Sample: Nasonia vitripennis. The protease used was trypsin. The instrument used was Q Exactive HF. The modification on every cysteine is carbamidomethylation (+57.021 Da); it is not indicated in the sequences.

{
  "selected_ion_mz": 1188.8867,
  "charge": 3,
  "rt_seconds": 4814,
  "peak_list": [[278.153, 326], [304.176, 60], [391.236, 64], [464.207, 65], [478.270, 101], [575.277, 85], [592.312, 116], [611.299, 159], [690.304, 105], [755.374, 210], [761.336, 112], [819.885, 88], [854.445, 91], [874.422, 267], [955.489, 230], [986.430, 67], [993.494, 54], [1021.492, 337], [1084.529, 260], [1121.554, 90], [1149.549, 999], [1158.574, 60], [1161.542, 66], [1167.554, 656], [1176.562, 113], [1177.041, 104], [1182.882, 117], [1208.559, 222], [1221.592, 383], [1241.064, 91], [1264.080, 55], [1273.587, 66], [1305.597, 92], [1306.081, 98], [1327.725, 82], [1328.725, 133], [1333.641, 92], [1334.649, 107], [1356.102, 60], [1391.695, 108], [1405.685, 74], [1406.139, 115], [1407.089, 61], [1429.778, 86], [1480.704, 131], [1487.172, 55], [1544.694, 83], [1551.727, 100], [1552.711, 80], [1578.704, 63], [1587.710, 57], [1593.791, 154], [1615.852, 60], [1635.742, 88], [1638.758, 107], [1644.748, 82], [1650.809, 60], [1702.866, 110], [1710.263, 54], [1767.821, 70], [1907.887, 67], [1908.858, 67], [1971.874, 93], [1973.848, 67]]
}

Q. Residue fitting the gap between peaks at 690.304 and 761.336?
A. A gap of 71.032 fits alanine (A), residue mass 71.037.

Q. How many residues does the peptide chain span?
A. The peptide has 30 residues.

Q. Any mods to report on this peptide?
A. Yes, it has oxidation on M15.

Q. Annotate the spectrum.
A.
mz,ion
278.15,y2
304.18,b2
391.24,y3
464.21,b3
478.27,y4
575.28,b9++
592.31,y5
611.30,y10++
690.30,b5
755.37,y6
761.34,b6
819.89,y14++
854.45,y7
874.42,b7
955.49,y8
986.43,y17++
993.49,a8
1021.49,b8
1084.53,y9
1121.55,a9
1149.55,b9
1167.55,parent-CH4SO+++
1182.88,parent-H2O+++
1208.56,y21++
1221.59,y10
1241.06,b21++
1264.08,y22-NH3++
1333.64,b11
1334.65,b11 iso1
1356.10,b23++
1391.70,y12
1480.70,b12
1487.17,b25++
1551.73,y13
1578.70,b27-H2O++
1587.71,b27++
1593.79,b13
1635.74,b28-NH3++
1638.76,y14
1650.81,b14
1767.82,y15
1908.86,b16-H2O
1971.87,y17

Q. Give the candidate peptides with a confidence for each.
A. FRCPEALFQPSFLGM(+15.99)ESCGIHETVYNSIMK [0.99]

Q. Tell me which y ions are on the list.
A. y2, y3, y4, y5, y6, y7, y8, y9, y10, y12, y13, y14, y15, y17 and y21.